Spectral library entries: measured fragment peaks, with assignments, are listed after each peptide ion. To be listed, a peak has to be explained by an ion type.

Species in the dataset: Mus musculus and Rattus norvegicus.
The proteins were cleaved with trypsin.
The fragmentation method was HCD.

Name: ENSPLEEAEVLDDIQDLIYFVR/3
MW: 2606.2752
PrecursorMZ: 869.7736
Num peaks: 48
102.056 7 a1
120.082 10 imm(F)
136.076 15 imm(Y)
175.120 100 y1
183.150 7 int(PL-CO)
201.089 8 int(EA)
201.125 16 int(EV-CO)
211.145 7 int(PL)
213.162 6 int(VL)
226.084 11 b2-H2O
229.120 12 int(EV)
242.151 22 int(IQ)
244.094 21 b2
274.188 16 y2
331.127 7 b3
340.189 16 int(PLE)
344.148 26 int(LDD)
357.178 12 int(DIQ)
410.168 10 b4-H2O
421.258 47 y3
427.222 8 int(SPLE)
469.232 10 int(PLEE)
472.210 8 int(DDIQ)
518.285 6 y8-H2O++
523.248 9 b5-H2O
541.267 8 b5
584.321 81 y4
652.296 10 b6-H2O
653.282 8 b6-NH3
669.310 11 int(PLEEAE)
670.305 12 b6
697.409 44 y5
781.339 6 b7-H2O
799.360 10 b7
810.493 40 y6
852.373 6 b8-H2O
853.371 7 b8-NH3
925.515 63 y7
981.418 12 b9-H2O
982.417 13 b9-NH3
999.433 19 b9
1053.577 68 y8
1080.482 7 b10-H2O
1081.475 9 b10-NH3
1098.503 15 b10
1281.692 11 y10
1396.707 19 y11
1509.785 7 y12
Certainty: 99%

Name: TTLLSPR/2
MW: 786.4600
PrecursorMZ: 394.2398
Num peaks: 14
158.093 7 y1-NH3
175.108 27 a2
175.120 33 y1
185.093 24 b2-H2O
203.103 24 b2
255.146 19 y2-NH3
272.172 17 y2
298.177 15 b3-H2O
342.179 7 y3-NH3
359.204 43 y3
454.278 5 y4-H2O
472.290 77 y4
585.375 100 y5
686.420 8 y6
Certainty: 99%

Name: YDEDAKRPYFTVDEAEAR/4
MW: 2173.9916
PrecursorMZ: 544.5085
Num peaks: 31
102.056 28 imm(E)
120.082 29 imm(F)
136.076 100 imm(Y)
158.093 13 y1-NH3
173.092 7 int(EA-CO)
175.120 41 y1
179.098 9 y3-H2O++
201.088 7 int(EA)
217.083 16 int(DE-CO)
229.129 9 y2-NH3
233.129 10 int(PY-CO)
245.078 22 int(DE)
246.157 70 y2
251.103 23 a2
261.124 8 int(PY)
279.099 30 b2
357.189 13 y3-H2O
360.108 6 int(DED)
375.201 62 y3
408.140 5 b3
408.196 6 int(PYF)
446.237 62 y4
523.168 5 b4
557.271 15 y5-H2O
575.281 32 y5
672.302 5 y6-H2O
684.820 16 b11-H2O++
690.307 60 y6
693.820 13 b11++
694.324 14 b11++ isotope
800.871 21 b13++
Certainty: 99%

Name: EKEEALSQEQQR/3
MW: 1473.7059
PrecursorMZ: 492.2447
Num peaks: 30
101.072 20 imm(Q)
102.056 21 a1
158.094 11 y1-NH3
175.120 53 y1
216.098 18 int(SQ)
240.135 20 b2-H2O
258.145 11 b2
286.154 12 y2-NH3
303.178 28 y2
330.131 15 int(EEA)
335.667 22 y5-H2O++
369.180 10 b3-H2O
385.193 10 b7-H2O++
387.189 11 b3
414.210 25 y3-NH3
431.238 64 y3
498.224 14 b4-H2O
542.269 12 y4-H2O
543.253 8 y4-NH3
560.280 100 y4
569.260 43 b5-H2O
587.264 18 b5
670.334 7 y5-H2O
671.312 38 y5-NH3
682.342 18 b6-H2O
688.339 50 y5
700.358 10 b6
757.365 9 y6-H2O
758.350 21 y6-NH3
775.371 65 y6
Certainty: 99%

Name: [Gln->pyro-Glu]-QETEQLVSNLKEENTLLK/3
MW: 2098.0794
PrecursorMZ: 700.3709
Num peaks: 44
101.072 21 imm(Q)
102.056 28 imm(E)
129.103 59 y1-H2O
130.087 25 y1-NH3
147.114 58 y1
202.083 29 int(SN)
203.104 32 int(ET-CO)
213.088 41 a2
214.157 14 int(QL-CO)
223.072 11 b2-H2O
231.099 54 int(ET)
240.098 29 int(EQ-H2O)
241.082 27 b2
242.151 18 int(QL)
242.187 10 y2-H2O
258.110 22 int(EQ)
260.198 44 y2
314.136 13 a3
324.120 35 b3-H2O
341.148 11 int(TEQ-H2O)
342.130 55 b3
359.158 28 int(TEQ)
453.164 68 b4-H2O
471.175 33 b4
487.780 10 y8++
544.324 13 y9++
581.223 15 b5-H2O
588.373 11 y5
599.229 22 b5
601.340 15 y10++
636.353 10 y11-NH3++
644.861 100 y11++
694.401 75 y12++
712.316 24 b6
717.418 16 y6
750.938 59 y13++
805.962 14 y14-H2O++
806.460 32 y14-NH3++
828.447 19 y7-H2O
846.461 58 y7
974.554 48 y8
1087.638 11 y9
1288.717 13 y11
1289.715 15 y11 isotope
Certainty: 99%